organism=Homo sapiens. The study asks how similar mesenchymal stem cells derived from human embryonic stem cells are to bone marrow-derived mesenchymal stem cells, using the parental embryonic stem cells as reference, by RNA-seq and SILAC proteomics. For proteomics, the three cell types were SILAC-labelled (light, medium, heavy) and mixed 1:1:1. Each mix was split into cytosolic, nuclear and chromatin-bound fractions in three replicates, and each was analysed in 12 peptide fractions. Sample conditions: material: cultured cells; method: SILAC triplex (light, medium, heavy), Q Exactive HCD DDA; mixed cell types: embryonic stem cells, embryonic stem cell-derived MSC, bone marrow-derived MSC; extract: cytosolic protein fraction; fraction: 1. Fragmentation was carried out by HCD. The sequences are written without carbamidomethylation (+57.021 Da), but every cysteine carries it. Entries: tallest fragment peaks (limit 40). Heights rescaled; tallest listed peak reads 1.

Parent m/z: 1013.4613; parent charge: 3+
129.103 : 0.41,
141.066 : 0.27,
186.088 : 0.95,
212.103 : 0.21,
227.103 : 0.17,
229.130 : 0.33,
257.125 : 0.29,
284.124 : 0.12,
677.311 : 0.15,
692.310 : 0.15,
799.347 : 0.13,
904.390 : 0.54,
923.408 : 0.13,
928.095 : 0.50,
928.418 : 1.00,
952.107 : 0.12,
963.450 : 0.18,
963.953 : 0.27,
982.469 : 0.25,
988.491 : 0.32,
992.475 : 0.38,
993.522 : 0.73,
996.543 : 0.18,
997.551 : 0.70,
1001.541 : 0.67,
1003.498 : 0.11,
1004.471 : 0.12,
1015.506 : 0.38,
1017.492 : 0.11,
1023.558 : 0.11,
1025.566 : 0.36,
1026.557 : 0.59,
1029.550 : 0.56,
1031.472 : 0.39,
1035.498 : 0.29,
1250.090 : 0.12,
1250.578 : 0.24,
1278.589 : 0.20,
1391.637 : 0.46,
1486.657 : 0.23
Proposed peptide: GGAAPEGPNEAEVTSGKPEQEVPDAEEEKS
Assignment confidence: 60%
Other contenders: none
Assigned peaks:
186.088 b3
229.130 a4
257.125 b4
284.124 int PEG
692.310 y6
904.390 y8
1250.090 y23²⁺
1278.589 y24²⁺
1391.637 y26²⁺
1486.657 y13